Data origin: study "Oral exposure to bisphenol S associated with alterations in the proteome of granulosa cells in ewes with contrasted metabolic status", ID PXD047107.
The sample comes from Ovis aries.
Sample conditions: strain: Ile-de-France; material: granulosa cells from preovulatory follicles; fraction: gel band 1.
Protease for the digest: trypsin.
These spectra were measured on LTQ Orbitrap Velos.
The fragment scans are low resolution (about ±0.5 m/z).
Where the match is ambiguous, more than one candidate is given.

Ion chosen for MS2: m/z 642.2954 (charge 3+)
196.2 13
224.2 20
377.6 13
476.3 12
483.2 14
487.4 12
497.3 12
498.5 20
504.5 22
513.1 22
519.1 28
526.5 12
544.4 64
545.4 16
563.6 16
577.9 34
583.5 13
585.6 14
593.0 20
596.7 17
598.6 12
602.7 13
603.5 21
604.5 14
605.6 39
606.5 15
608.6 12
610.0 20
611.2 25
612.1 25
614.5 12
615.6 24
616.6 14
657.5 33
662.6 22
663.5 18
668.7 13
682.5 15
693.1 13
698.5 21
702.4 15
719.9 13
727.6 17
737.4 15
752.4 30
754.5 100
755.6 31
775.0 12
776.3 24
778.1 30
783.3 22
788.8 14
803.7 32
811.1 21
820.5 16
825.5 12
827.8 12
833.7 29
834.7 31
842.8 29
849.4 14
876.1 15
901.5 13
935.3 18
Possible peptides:
1. QLETEDQAAFPLGGASPR, carrying a calcium ion in place of two protons (+37.947 Da) at an undetermined site | probable
Fragment ions: y5 487.4, y6 544.4, y7 657.5, y8 754.5, y9 901.5, y14^2+ 727.6, y15^2+ 778.1, y16^2+ 842.8, b13^2+ 719.9, b17^2+ 876.1, b2-H2O 224.2, b5-H2O 583.5, b6-NH3 or y8-NH3 737.4, y6 isotope 545.4, y8 isotope 755.6